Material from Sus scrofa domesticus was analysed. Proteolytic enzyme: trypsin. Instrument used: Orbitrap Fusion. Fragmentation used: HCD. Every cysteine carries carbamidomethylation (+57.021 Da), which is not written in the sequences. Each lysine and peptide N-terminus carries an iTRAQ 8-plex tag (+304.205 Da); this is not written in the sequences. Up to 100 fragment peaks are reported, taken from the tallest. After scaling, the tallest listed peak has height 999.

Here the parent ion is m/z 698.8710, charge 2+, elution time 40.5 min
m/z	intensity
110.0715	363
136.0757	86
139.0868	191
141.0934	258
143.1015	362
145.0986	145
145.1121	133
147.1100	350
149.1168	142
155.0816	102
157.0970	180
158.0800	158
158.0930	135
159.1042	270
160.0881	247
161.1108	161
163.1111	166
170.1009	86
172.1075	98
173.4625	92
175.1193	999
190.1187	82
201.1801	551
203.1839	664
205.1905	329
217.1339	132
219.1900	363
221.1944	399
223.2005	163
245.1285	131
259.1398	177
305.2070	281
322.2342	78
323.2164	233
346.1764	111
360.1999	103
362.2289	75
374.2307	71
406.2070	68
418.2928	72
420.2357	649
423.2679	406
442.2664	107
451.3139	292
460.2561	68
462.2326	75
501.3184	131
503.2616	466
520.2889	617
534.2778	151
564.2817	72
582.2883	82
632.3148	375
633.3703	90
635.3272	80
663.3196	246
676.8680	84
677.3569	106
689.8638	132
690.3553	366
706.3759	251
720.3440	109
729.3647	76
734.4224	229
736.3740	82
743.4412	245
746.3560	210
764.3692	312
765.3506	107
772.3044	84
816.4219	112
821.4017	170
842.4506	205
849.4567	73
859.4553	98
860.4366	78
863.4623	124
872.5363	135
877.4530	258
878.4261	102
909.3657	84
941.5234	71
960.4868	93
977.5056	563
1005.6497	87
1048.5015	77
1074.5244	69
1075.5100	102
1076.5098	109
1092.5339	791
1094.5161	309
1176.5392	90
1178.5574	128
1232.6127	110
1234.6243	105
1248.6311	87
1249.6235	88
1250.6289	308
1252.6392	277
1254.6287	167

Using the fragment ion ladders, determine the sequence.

The precursor, m/z 698.8710 with charge state 2+, has neutral mass 1395.727 Da.

y series, read from the C-terminus, beginning at water plus a proton (19.018):
y1 175.1193: +156.1015 = R
y? 520.2889: +345.1696 = a stretch of undetermined residues
y? 633.3703: +113.0814 = L/I
y? 734.4224: +101.0521 = T
y? 863.4623: +129.0399 = E
y? 977.5056: +114.0433 = N
From the last y ion to the intact peptide (MH+): 419.23 = D with the terminal +304.21

In the b series, reading runs from the N-terminus and begins at a proton (1.007):
b1 420.2357: +419.2284 = D with the terminal +304.21
b2 534.2778: +114.0421 = N
b3 663.3196: +129.0418 = E
b4 764.3692: +101.0496 = T
b5 877.4530: +113.0838 = L/I

Result: DNETL[gap 345.1696]R, incomplete where a mass is shown. L stands for leucine or isoleucine, which have the same mass.

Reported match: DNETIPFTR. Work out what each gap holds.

PFT weighs 345.169, for the gap of 345.1696.
Its calculated mass is 1395.730 Da, and the precursor gives 1395.727.

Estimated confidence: 0.99
Assigned peaks: 158.0930 y1-NH3; 175.1193 y1; 259.1398 y2-NH3; 346.1764 int(PFT); 406.2070 y3-NH3; 420.2357 b1; 503.2616 y4-NH3; 520.2889 y4; 534.2778 b2; 633.3703 y5; 635.3272 a3; 663.3196 b3; 689.8638 p-H2O^2; 690.3553 p-NH3^2; 734.4224 y6; 736.3740 a4; 746.3560 b4-H2O; 764.3692 b4; 849.4567 a5; 859.4553 b5-H2O; 860.4366 b5-NH3; 863.4623 y7; 877.4530 b5; 960.4868 y8-NH3; 977.5056 y8